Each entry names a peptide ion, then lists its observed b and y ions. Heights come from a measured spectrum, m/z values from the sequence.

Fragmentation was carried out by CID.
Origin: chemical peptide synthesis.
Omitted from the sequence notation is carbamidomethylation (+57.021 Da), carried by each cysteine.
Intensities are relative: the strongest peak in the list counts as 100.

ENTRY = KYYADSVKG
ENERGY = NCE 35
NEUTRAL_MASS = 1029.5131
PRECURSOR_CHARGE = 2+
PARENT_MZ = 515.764
- 204.134 ... 21 [y2]
- 292.166 ... 9 [b2]
- 303.203 ... 2 [y3]
- 390.235 ... 39 [y4]
- 455.229 ... 6 [b3]
- 478.248 ... 7 [b8 2+]
- 505.262 ... 6 [y5]
- 526.266 ... 4 [b4]
- 576.299 ... 16 [y6]
- 641.293 ... 32 [b5]
- 728.325 ... 5 [b6]
- 739.362 ... 69 [y7]
- 827.393 ... 83 [b7]
- 902.425 ... 100 [y8]

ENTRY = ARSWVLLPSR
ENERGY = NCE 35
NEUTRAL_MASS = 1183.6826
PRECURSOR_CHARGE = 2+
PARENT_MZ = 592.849
- 175.119 ... 11 [y1]
- 228.146 ... 15 [b2]
- 262.151 ... 2 [y2]
- 293.190 ... 2 [y5 2+]
- 300.666 ... 1 [b5 2+]
- 315.178 ... 6 [b3]
- 342.724 ... 34 [y6 2+]
- 357.208 ... 1 [b6 2+]
- 359.204 ... 43 [y3]
- 413.750 ... 2 [b7 2+]
- 435.763 ... 1 [y7 2+]
- 462.277 ... 4 [b8 2+]
- 472.288 ... 31 [y4]
- 479.279 ... 2 [y8 2+]
- 501.257 ... 8 [b4]
- 505.793 ... 2 [b9 2+]
- 557.330 ... 12 [y9 2+]
- 585.372 ... 54 [y5]
- 600.325 ... 8 [b5]
- 684.440 ... 36 [y6]
- 713.409 ... 30 [b6]
- 826.493 ... 100 [b7]
- 870.520 ... 27 [y7]
- 923.546 ... 2 [b8]
- 957.552 ... 75 [y8]
- 1010.578 ... 26 [b9]

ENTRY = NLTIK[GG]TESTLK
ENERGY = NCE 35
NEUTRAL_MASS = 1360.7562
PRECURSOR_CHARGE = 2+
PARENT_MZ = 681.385
- 228.134 ... 14 [b2]
- 260.197 ... 4 [y2]
- 329.182 ... 11 [b3]
- 361.245 ... 8 [y3]
- 442.266 ... 2 [b4]
- 448.277 ... 27 [y4]
- 457.751 ... 8 [b7 2+]
- 460.756 ... 17 [y7 2+]
- 517.298 ... 16 [y8 2+]
- 567.822 ... 100 [y9 2+]
- 577.319 ... 16 [y5]
- 608.333 ... 1 [b10 2+]
- 624.364 ... 54 [y10 2+]
- 785.452 ... 4 [b6]
- 914.494 ... 9 [b7]
- 920.505 ... 93 [y7]
- 1001.526 ... 4 [b8]
- 1033.589 ... 47 [y8]
- 1102.574 ... 3 [b9]
- 1134.636 ... 64 [y9]
- 1215.658 ... 9 [b10]

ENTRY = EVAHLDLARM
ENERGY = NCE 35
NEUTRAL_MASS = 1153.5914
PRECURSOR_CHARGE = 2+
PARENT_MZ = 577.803
- 229.118 ... 6 [b2]
- 275.653 ... 2 [b5 2+]
- 300.155 ... 2 [b3]
- 303.157 ... 2 [y5 2+]
- 306.159 ... 8 [y2]
- 359.699 ... 1 [y6 2+]
- 377.197 ... 15 [y3]
- 389.708 ... 4 [b7 2+]
- 428.229 ... 100 [y7 2+]
- 437.214 ... 21 [b4]
- 463.747 ... 67 [y8 2+]
- 490.281 ... 45 [y4]
- 503.277 ... 45 [b9 2+]
- 513.282 ... 19 [y9 2+]
- 550.298 ... 35 [b5]
- 605.308 ... 74 [y5]
- 665.325 ... 16 [b6]
- 718.392 ... 92 [y6]
- 778.409 ... 5 [b7]
- 849.446 ... 6 [b8]
- 855.451 ... 21 [y7]
- 926.488 ... 18 [y8]

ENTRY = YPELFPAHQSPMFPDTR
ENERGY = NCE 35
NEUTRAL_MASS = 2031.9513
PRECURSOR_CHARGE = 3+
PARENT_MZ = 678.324
- 261.123 ... 6 [b2]
- 276.167 ... 45 [y2]
- 390.166 ... 6 [b3]
- 391.194 ... 2 [y3]
- 432.208 ... 12 [y7 2+]
- 475.724 ... 6 [y8 2+]
- 478.237 ... 8 [b8 2+]
- 488.246 ... 14 [y4]
- 503.250 ... 10 [b4]
- 539.753 ... 3 [y9 2+]
- 542.267 ... 20 [b9 2+]
- 585.783 ... 15 [b10 2+]
- 608.282 ... 12 [y10 2+]
- 634.309 ... 8 [b11 2+]
- 635.315 ... 12 [y5]
- 643.801 ... 6 [y11 2+]
- 650.318 ... 19 [b5]
- 692.327 ... 31 [y12 2+]
- 699.829 ... 7 [b12 2+]
- 747.371 ... 2 [b6]
- 766.355 ... 49 [y6]
- 773.363 ... 19 [b13 2+]
- 818.408 ... 6 [b7]
- 822.404 ... 22 [y14 2+]
- 863.408 ... 34 [y7]
- 879.403 ... 100 [b15 2+]
- 886.925 ... 40 [y15 2+]
- 929.927 ... 1 [b16 2+]
- 935.451 ... 8 [y16 2+]
- 950.440 ... 17 [y8]
- 955.467 ... 8 [b8]
- 1078.499 ... 2 [y9]
- 1083.526 ... 2 [b9]
- 1170.558 ... 6 [b10]

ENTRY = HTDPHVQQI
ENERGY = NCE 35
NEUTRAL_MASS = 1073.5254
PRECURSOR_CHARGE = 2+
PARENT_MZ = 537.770
- 239.114 ... 9 [b2]
- 260.160 ... 12 [y2]
- 354.141 ... 82 [b3]
- 388.219 ... 9 [y3]
- 408.193 ... 12 [b7 2+]
- 472.223 ... 74 [b8 2+]
- 487.287 ... 6 [y4]
- 588.253 ... 9 [b5]
- 687.321 ... 24 [b6]
- 721.399 ... 100 [y6]
- 815.379 ... 24 [b7]
- 836.426 ... 6 [y7]
- 937.474 ... 3 [y8]

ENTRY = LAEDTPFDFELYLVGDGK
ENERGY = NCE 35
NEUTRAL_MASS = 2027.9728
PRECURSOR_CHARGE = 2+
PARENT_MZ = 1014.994
- 319.161 ... 1 [y3]
- 376.183 ... 18 [y4]
- 429.198 ... 3 [b4]
- 475.251 ... 9 [y5]
- 530.246 ... 18 [b5]
- 588.335 ... 16 [y6]
- 627.298 ... 2 [b6]
- 750.374 ... 7 [y13 2+]
- 751.398 ... 21 [y7]
- 774.367 ... 2 [b7]
- 800.898 ... 7 [y14 2+]
- 864.483 ... 14 [y8]
- 889.394 ... 7 [b8]
- 922.933 ... 9 [y16 2+]
- 958.452 ... 4 [y17 2+]
- 993.525 ... 15 [y9]
- 1036.462 ... 3 [b9]
- 1140.594 ... 16 [y10]
- 1165.505 ... 7 [b10]
- 1255.620 ... 13 [y11]
- 1278.589 ... 9 [b11]
- 1402.689 ... 5 [y12]
- 1441.652 ... 13 [b12]
- 1499.742 ... 100 [y13]
- 1554.736 ... 9 [b13]
- 1600.789 ... 9 [y14]
- 1653.805 ... 20 [b14]
- 1710.826 ... 1 [b15]
- 1715.816 ... 4 [y15]
- 1825.853 ... 2 [b16]

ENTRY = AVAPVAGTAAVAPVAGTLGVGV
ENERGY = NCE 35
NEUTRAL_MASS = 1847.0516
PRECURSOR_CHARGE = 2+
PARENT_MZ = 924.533
- 438.271 ... 5 [b5]
- 509.308 ... 3 [b6]
- 566.330 ... 3 [b7]
- 602.351 ... 5 [y7]
- 667.377 ... 6 [b8]
- 673.388 ... 8 [y8]
- 738.414 ... 17 [b9]
- 809.452 ... 17 [b10]
- 869.509 ... 46 [y10]
- 908.520 ... 81 [b11]
- 940.546 ... 100 [y11]
- 979.557 ... 40 [b12]
- 1039.615 ... 7 [y12]
- 1076.610 ... 1 [b13]
- 1110.652 ... 9 [y13]
- 1175.678 ... 9 [b14]
- 1181.689 ... 2 [y14]
- 1246.715 ... 6 [b15]
- 1303.737 ... 2 [b16]
- 1339.758 ... 2 [y16]
- 1410.795 ... 10 [y17]

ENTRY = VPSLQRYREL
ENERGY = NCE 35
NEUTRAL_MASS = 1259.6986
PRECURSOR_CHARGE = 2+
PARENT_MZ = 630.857
- 197.128 ... 7 [b2]
- 261.145 ... 2 [y2]
- 284.160 ... 5 [b3]
- 341.206 ... 2 [b6 2+]
- 397.245 ... 5 [b4]
- 417.246 ... 11 [y3]
- 422.737 ... 3 [b7 2+]
- 432.738 ... 5 [y6 2+]
- 489.280 ... 11 [y7 2+]
- 500.788 ... 79 [b8 2+]
- 525.303 ... 11 [b5]
- 532.796 ... 30 [y8 2+]
- 565.309 ... 100 [b9 2+]
- 580.309 ... 38 [y4]
- 581.322 ... 69 [y9 2+]
- 681.404 ... 20 [b6]
- 736.410 ... 5 [y5]
- 844.468 ... 8 [b7]
- 864.469 ... 3 [y6]
- 1000.569 ... 18 [b8]
- 1064.585 ... 3 [y8]
- 1129.611 ... 2 [b9]

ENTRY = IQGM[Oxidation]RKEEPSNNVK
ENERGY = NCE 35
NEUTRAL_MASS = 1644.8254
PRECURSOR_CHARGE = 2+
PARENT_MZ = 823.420
- 242.150 ... 1 [b2]
- 299.171 ... 2 [b3]
- 360.224 ... 6 [y3]
- 474.267 ... 2 [y4]
- 494.748 ... 2 [b8 2+]
- 561.299 ... 2 [y5]
- 586.790 ... 2 [b10 2+]
- 602.308 ... 5 [b5]
- 643.812 ... 5 [b11 2+]
- 658.352 ... 100 [y6]
- 700.833 ... 27 [b12 2+]
- 702.849 ... 15 [y12 2+]
- 730.403 ... 7 [b6]
- 750.367 ... 74 [b13 2+]
- 766.878 ... 4 [y13 2+]
- 787.394 ... 23 [y7]
- 859.445 ... 26 [b7]
- 916.437 ... 7 [y8]
- 988.488 ... 76 [b8]
- 1044.532 ... 5 [y9]
- 1085.541 ... 2 [b9]
- 1172.573 ... 2 [b10]
- 1286.616 ... 5 [b11]
- 1404.690 ... 2 [y12]